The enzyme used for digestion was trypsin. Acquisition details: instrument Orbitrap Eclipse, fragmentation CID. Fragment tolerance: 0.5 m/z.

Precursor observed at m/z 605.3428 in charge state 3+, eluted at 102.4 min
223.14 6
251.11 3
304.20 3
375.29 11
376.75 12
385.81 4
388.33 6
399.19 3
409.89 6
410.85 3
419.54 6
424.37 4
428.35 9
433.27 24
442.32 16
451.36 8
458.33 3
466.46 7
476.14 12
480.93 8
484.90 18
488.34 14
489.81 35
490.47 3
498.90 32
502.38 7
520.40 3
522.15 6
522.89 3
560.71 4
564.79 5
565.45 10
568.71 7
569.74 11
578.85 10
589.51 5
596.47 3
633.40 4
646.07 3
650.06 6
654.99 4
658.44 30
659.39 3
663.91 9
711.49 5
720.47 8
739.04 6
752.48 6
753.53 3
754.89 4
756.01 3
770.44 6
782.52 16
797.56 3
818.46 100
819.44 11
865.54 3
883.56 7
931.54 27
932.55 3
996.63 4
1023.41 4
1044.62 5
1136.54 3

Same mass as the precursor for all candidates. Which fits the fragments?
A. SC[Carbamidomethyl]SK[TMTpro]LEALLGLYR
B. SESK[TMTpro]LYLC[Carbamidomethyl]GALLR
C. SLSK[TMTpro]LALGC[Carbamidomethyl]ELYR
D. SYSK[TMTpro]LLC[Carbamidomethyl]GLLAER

D, sequence SYSK[TMTpro]LLC[Carbamidomethyl]GLLAER.

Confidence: almost certain
Peak assignments:
y2	304.20
y3	375.29
y4	488.34
y6	658.44
y7	818.46
y7^2	409.89
y8	931.54
y8^2	466.46
y9	1044.62
y9^2	522.89
y10^2	739.04
y11^2	782.52
b2	251.11
b4	770.44
b4^2	385.81
b5	883.56
b5^2	442.32
b6	996.63
b6^2	498.90
b7^2	578.85
b9^2	663.91
b10^2	720.47
b4-H2O	752.48
b4-H2O^2	376.75
b5-H2O	865.54
b5-H2O^2	433.27
b6-H2O^2	489.81
a2	223.14
y6 iso1	659.39
y7 iso1	819.44
y8 iso1	932.55